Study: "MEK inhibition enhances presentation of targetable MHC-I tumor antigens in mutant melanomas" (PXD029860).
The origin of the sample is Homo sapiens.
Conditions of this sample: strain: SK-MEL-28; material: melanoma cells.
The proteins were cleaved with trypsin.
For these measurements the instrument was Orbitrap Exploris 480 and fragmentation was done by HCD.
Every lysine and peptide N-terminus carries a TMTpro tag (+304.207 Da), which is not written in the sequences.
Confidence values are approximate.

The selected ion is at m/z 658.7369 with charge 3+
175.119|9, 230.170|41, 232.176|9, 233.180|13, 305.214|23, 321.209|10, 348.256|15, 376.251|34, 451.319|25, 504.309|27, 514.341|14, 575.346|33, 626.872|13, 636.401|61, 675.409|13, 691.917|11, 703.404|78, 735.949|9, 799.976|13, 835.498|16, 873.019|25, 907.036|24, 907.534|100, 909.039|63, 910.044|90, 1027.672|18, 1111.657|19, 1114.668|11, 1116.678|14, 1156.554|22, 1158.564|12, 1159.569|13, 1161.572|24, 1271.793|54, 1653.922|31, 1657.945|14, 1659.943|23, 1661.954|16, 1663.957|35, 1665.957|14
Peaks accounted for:
305.214 → cleaved tag
348.256 → a(1)
376.251 → b(1)
451.319 → y(1)
504.309 → b(2)
514.341 → y(4)(2+)
575.346 → b(3)
636.401 → y(6)(2+)
675.409 → a(4)
691.917 → y(7)-NH3(2+)
703.404 → b(4)
735.949 → y(8)(2+)
799.976 → y(9)(2+)
1027.672 → y(4)
1271.793 → y(6)
Interpretation: AQAQPFGSKK
Confidence in the match: 99%
Elemental formula: C71[13C]21H151N17[15N]6O23 | Error: +0.5 ppm | Bonds covered: 6 of 9 | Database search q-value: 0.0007 | Organism: Homo sapiens | Peptide ends: one end was not made by the enzyme | Order not shown by the fragments: P5-F6, G7-K9